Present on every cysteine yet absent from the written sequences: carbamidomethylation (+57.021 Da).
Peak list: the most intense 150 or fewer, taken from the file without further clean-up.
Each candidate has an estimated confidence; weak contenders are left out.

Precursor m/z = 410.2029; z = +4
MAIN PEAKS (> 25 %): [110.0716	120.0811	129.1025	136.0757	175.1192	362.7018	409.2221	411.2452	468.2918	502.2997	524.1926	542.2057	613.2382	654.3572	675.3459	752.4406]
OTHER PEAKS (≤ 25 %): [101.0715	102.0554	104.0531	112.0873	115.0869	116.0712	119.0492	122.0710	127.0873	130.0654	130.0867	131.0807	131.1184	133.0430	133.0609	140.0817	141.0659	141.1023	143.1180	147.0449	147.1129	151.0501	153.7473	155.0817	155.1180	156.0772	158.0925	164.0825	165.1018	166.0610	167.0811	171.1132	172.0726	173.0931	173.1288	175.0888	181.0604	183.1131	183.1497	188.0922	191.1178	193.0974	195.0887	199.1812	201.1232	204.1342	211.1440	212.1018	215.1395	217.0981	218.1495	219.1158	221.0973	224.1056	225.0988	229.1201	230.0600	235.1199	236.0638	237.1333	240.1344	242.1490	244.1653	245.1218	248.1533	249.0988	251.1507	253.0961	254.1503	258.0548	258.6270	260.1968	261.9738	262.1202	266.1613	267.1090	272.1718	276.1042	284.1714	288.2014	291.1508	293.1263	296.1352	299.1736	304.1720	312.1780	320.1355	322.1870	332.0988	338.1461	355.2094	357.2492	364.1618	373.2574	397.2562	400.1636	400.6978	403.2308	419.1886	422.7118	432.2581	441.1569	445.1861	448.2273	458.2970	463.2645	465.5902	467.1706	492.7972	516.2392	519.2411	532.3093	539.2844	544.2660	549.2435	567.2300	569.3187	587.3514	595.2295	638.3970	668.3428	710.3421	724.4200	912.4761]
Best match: EHAM(ox)GAICNGIALHK
Probability: 0.99
Other candidates: none in contention
Calculated mass: 1636.7814 Da
Precursor error: +0.7 ppm
Matched intensity: 36%
Bond coverage: 11 of 14
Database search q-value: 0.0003
Protein: Transketolase (PPAR00522_LOCUS13317, A0A7S0V5K1)
Measured neutral mass: 1636.782 Da
Fragment annotation: a1 (102.06), M immonium (104.05), H immonium (110.07), y1-H2O (129.10), y1-NH3 (130.09), C(cam) immonium (133.04), y1 (147.11), internal GAI (242.15), b2-H2O (249.10), y2-H2O (266.16), b2 (267.11), y2 (284.17), b3-H2O (320.14), internal ALH (322.19), b3 (338.15), y3 (397.26), internal ICNG (445.19), y8-NH3 2+ (448.23), b4-H2O (467.17), y4 (468.29), b5-H2O (524.19), b5 (542.21), b6-CH4SO (549.24), b6-H2O (595.23), b6 (613.24), y6 (638.40), y7 (752.44), y8 (912.48)

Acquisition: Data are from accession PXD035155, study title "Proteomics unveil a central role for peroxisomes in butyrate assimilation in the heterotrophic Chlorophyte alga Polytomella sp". Sampled organism(s): Polytomella sp. SAG 198.80. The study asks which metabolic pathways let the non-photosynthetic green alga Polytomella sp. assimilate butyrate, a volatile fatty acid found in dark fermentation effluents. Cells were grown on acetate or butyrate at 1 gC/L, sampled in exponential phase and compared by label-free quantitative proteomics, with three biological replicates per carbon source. The sample: strain: SAG 198.80; material: cells; medium: HBP medium with butyrate (1 gC/L); time: exponential growth phase. Protein digestion was performed with trypsin. Instrument = Q Exactive HF.